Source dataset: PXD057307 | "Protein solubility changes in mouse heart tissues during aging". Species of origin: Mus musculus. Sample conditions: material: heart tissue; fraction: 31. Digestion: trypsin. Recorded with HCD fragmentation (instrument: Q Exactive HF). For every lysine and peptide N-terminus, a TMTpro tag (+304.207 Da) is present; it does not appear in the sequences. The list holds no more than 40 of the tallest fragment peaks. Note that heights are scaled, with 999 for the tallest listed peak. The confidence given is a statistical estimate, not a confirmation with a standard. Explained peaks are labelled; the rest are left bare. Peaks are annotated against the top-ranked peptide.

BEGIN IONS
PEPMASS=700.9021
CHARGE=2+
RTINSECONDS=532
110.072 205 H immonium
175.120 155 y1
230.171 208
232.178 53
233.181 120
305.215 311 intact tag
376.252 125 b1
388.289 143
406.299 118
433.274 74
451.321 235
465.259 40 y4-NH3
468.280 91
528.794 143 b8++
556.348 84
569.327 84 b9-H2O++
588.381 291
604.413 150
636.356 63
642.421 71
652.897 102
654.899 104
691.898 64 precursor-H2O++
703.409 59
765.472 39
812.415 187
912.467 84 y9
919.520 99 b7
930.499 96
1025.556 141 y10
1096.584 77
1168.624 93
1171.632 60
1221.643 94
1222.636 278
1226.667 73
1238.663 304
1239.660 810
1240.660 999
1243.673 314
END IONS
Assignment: ALSSAGQHVAR
Posterior probability: 0.99
Could also be: none found
PTMs: only the fixed ones
Calculated monoisotopic mass: 1399.7857 Da
Mass error: +2.9 ppm
Matched intensity: 21%
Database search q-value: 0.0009
Source protein: Basement membrane-specific heparan sulfate proteoglycan core protein (Hspg2, Q05793)
Location: 1934-1944
Taxon: Mus musculus
Residues the ladder does not order: S3-Q7, V9-A10